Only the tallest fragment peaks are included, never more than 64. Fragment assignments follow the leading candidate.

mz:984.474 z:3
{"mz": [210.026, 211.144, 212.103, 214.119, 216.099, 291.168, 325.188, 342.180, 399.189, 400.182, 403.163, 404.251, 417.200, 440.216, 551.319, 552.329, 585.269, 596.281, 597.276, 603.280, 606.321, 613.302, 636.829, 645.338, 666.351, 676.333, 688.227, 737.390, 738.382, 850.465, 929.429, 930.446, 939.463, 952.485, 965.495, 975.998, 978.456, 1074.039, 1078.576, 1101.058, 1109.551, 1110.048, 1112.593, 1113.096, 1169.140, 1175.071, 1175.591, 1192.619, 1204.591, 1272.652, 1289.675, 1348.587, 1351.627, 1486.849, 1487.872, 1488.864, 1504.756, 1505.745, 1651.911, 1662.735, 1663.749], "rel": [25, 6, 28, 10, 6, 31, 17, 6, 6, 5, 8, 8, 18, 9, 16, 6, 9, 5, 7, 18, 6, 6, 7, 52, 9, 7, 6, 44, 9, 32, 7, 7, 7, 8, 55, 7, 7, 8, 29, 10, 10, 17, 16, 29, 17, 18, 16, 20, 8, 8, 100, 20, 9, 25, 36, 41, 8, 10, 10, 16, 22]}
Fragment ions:
* 212.10 = internal NP
* 216.10 = internal TN
* 291.17 = y(3)
* 325.19 = internal PNL
* 399.19 = b(4)-H2O
* 403.16 = internal TDW
* 404.25 = y(4)
* 417.20 = b(4)
* 440.22 = internal PNLD
* 551.32 = y(5)
* 585.27 = b(5)-H2O
* 603.28 = b(5)
* 636.83 = y(12)-NH3 2+
* 645.34 = y(12) 2+
* 666.35 = y(6)
* 737.39 = y(7)
* 850.47 = y(8)
* 952.49 = y(18) 2+
* 965.50 = y(9)
* 978.46 = prec-H2O 3+
* 1074.04 = y(20) 2+
* 1078.58 = y(10)
* 1101.06 = y(21)-NH3 2+
* 1109.55 = y(21) 2+
* 1110.05 = y(21) 2+ M+1
* 1175.07 = y(22) 2+
* 1175.59 = y(11)-NH3
* 1192.62 = y(11)
* 1272.65 = y(12)-NH3
* 1289.68 = y(12)
* 1348.59 = b(12)
* 1504.76 = y(14)
* 1662.74 = b(15)
* 1663.75 = b(15) M+1
Match: SLTDWMANEGKDVTNPNLDIADFIGSK 99%
Chemical formula: C128H199N33O45S; Backbone bonds with an ion: 17 of 26; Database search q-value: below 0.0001

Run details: The digestion used trypsin. Instrument = Q Exactive.